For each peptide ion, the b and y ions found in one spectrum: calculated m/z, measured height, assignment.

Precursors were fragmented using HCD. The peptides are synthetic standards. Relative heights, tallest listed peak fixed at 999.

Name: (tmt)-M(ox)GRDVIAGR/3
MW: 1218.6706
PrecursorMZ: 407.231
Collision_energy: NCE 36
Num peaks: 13
175.119 416 y_1
208.634 21 y_4(2+)
232.140 166 y_2
303.178 749 y_3
353.181 83 b_4(2+)
393.733 83 y_7(2+)
402.715 42 b_5(2+)
416.262 687 y_4
422.243 999 y_8(2+)
459.257 21 b_6(2+)
515.330 416 y_5
630.357 250 y_6
843.480 21 y_8

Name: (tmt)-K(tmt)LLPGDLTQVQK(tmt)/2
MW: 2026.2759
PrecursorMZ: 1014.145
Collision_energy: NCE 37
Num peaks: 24
376.276 569 y_1
504.334 549 y_2
541.852 210 b_6(2+)
587.428 999 b_1
598.394 100 b_7(2+)
603.403 310 y_3
648.918 140 b_8(2+)
700.512 769 b_2
712.948 140 b_9(2+)
731.461 140 y_4
813.596 849 b_3
832.509 140 y_5
945.593 320 y_6
1060.620 60 y_7
1082.697 430 b_6
1117.641 60 y_8
1195.781 70 b_7
1214.694 719 y_9
1296.829 80 b_8
1327.778 150 y_10
1424.888 120 b_9
1440.862 90 y_11
1523.956 70 b_10
1652.015 40 b_11

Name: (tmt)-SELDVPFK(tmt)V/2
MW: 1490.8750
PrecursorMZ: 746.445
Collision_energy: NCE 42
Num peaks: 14
317.202 130 b_1
446.245 280 b_2
475.344 140 y_2
559.329 80 b_3
622.413 50 y_3
674.356 999 b_4
687.905 20 b_8(2+)
719.465 410 y_4
773.424 160 b_5
818.534 90 y_5
870.477 20 b_6
933.561 20 y_6
1017.545 10 b_7
1046.645 10 y_7

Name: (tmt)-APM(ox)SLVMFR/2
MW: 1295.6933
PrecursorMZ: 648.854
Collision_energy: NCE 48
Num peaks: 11
175.119 959 y_1
301.207 999 b_1
322.187 190 y_2
398.260 70 b_2
453.228 110 y_3
545.295 50 b_3
552.296 90 y_4
632.328 70 b_4
665.380 230 y_5
745.412 30 b_5
752.412 120 y_6

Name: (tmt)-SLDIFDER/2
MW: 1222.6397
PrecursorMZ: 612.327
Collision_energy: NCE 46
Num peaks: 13
175.119 579 y_1
304.162 999 y_2
317.202 210 b_1
419.188 30 y_3
430.286 90 b_2
545.313 889 b_3
566.257 20 y_4
658.397 130 b_4
679.341 130 y_5
794.368 10 y_6
805.466 30 b_5
907.452 10 y_7
920.493 50 b_6

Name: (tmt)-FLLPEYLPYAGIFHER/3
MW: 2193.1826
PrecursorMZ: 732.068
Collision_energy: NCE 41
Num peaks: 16
175.119 130 y_1
304.162 60 y_2
377.239 300 b_1
379.701 10 y_6(2+)
441.220 70 y_3
490.323 649 b_2
545.277 20 y_9(2+)
588.289 100 y_4
603.407 999 b_3
700.460 20 b_4
701.373 20 y_5
758.394 180 y_6
829.502 569 b_5
1089.548 410 y_9
1105.650 20 b_7
1202.632 10 y_10

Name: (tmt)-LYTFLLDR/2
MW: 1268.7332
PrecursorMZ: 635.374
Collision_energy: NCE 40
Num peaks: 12
175.119 999 y_1
290.146 60 y_2
343.254 340 b_1
506.318 160 b_2
516.314 30 y_4
607.365 360 b_3
663.382 60 y_5
754.434 400 b_4
764.430 70 y_6
867.518 180 b_5
927.493 180 y_7
1095.629 120 b_7

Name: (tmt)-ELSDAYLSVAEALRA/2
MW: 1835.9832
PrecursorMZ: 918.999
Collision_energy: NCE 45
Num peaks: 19
246.156 100 y_2
359.213 899 b_1
430.277 330 y_4
472.297 270 b_2
559.320 200 y_5
630.357 80 y_6
674.356 999 b_4
729.425 40 y_7
745.393 949 b_5
816.457 100 y_8
908.456 599 b_6
929.541 50 y_9
1021.540 130 b_7
1092.605 200 y_10
1108.572 80 b_8
1163.642 250 y_11
1278.669 40 y_12
1365.701 40 y_13
1407.720 50 b_11

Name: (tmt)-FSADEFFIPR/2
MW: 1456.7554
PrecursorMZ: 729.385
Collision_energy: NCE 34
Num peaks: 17
175.119 210 y_1
272.172 609 y_2
377.239 350 b_1
385.256 50 y_3
464.271 200 b_2
532.324 50 y_4
535.308 60 b_3
650.335 729 b_4
679.393 450 y_5
779.377 739 b_5
808.435 929 y_6
923.462 60 y_7
926.446 869 b_6
994.499 90 y_8
1073.514 999 b_7
1081.531 689 y_9
1186.598 619 b_8